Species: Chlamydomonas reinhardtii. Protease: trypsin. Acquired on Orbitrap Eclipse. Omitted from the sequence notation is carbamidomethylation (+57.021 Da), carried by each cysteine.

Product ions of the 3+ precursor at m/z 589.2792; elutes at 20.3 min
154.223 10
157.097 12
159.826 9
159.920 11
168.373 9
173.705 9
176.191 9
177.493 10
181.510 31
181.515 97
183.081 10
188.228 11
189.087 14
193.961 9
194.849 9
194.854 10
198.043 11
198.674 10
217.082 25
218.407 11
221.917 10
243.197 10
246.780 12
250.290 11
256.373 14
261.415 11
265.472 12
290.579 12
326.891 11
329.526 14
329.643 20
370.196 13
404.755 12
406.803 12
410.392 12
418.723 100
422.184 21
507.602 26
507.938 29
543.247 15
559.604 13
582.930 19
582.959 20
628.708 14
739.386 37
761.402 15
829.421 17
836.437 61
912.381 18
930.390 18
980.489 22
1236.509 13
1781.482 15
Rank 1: SEGGAGGAAQGSPPQQGPGR
Posterior probability: 60%
Peak assignments: 418.723 (y8++), 836.437 (y8), 739.386 (y7), 217.082 (b2), 980.489 (y10), 930.390 (b12), 912.381 (b12-H2O), 189.087 (a2), 370.196 (y7++)